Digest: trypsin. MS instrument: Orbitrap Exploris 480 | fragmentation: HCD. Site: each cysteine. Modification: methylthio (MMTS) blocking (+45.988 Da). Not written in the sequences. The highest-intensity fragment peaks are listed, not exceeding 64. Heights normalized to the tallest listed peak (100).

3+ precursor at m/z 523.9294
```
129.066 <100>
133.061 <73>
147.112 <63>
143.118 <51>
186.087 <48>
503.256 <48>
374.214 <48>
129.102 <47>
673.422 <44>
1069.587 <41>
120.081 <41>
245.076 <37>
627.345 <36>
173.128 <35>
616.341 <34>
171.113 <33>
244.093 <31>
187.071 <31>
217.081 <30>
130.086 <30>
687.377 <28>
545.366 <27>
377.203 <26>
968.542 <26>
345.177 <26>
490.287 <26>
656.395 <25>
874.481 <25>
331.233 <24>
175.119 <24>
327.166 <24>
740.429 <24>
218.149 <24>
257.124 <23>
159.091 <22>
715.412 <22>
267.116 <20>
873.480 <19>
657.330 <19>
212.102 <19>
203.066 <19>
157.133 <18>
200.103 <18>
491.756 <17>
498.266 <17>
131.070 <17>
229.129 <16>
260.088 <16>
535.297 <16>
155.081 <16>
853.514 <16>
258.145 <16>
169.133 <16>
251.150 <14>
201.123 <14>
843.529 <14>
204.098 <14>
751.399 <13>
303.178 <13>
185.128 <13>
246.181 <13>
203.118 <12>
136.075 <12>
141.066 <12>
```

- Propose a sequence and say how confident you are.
  GAGADETDLLHLTEK
Assignment confidence: 99%
Other possibilities: none found

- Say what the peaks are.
  b2 129.066; y1-H2O 129.102; y1-NH3 130.086; y1 147.112; b3 186.087; internal-AGA 200.103; a4 229.129; internal-GAD 244.093; b4 257.124; y2-H2O 258.145; y3 377.203; y4 490.287; y9²⁺ 535.297; y5 627.345; y11²⁺ 657.330; y6 740.429; y7 853.514; y8 968.542; y9 1069.587

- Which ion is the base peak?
  m/z 129.066 is b2: the first 2 residues (GA), charge 1+.

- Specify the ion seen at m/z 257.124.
  m/z 257.124 = b4; the first 4 residues (GAGA), charge 1+.

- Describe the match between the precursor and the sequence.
  The m/z calculates to 523.9300, so the error is -1.2 ppm.

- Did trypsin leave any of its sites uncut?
  The peptide contains none.